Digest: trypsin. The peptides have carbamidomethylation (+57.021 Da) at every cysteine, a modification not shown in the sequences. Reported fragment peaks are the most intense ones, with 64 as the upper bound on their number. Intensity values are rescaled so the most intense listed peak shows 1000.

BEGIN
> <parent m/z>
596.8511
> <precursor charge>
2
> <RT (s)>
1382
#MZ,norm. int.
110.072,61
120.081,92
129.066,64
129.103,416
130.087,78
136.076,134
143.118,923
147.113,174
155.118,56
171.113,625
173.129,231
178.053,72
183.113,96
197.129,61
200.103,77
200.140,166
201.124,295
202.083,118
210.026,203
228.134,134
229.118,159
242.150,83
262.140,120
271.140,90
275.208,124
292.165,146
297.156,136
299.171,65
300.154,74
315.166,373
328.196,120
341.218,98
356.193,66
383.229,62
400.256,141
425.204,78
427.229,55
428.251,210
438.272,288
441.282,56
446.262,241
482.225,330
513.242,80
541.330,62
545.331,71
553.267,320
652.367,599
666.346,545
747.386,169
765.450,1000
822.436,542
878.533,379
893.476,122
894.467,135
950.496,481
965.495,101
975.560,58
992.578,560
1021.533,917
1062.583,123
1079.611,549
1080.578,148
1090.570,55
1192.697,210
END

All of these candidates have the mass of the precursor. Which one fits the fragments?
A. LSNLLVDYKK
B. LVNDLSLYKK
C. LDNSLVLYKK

A
The b and y ions that match come to 13 for A, 4 for B and 5 for C.

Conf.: 99%
Marked peaks: y6 at 765.450, y5 at 652.367, y8 at 992.578, y9 at 1079.611, y1-H2O at 129.103, y7 at 878.533, b3 at 315.166, b2 at 201.124, y3 at 438.272, a2 at 173.129, b4 at 428.251, prec at 1192.697, y1 at 147.113, a4 at 400.256, b3-H2O at 297.156, imm(Y) at 136.076, y2 at 275.208, y9-NH3 at 1062.583, int(NLL) at 341.218, b2-H2O at 183.113, y1-NH3 at 130.087, b5 at 541.330, y6²⁺ at 383.229, y8-NH3 at 975.560